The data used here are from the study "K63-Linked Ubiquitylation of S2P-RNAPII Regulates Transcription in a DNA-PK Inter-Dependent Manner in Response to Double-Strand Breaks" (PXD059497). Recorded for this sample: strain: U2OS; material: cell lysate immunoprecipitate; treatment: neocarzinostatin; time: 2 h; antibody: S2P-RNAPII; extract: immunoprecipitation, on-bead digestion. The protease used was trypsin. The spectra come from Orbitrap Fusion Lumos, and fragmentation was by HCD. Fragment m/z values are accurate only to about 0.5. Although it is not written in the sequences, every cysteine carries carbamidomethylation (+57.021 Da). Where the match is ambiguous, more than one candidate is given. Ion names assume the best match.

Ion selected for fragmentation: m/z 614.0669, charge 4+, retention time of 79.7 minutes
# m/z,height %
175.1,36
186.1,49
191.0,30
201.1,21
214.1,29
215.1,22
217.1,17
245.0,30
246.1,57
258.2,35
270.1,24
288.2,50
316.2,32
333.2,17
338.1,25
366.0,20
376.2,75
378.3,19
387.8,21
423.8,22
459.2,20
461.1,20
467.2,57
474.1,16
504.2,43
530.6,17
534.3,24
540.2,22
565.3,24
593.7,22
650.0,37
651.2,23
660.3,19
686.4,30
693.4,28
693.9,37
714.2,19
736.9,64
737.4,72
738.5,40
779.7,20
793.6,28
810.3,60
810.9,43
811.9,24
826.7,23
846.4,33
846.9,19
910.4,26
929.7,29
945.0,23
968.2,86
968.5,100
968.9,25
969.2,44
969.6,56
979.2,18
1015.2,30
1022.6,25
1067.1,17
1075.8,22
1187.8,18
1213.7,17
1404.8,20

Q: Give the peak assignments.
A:
175.1 → y1 or b2
214.1 → y2-H2O
366.0 → y7^2
376.2 → y4
504.2 → y5
593.7 → y11^2
650.0 → y12^2
693.9 → y13^2
737.4 → y14^2
810.3 → y15^2
846.4 → y16^2
968.5 → y18^2

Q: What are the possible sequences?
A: SSMNVDEAFSSLARDILLKSGGR 99%

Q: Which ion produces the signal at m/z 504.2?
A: m/z 504.2 is due to y5, that is, the last 5 residues (KSGGR), charge 1+.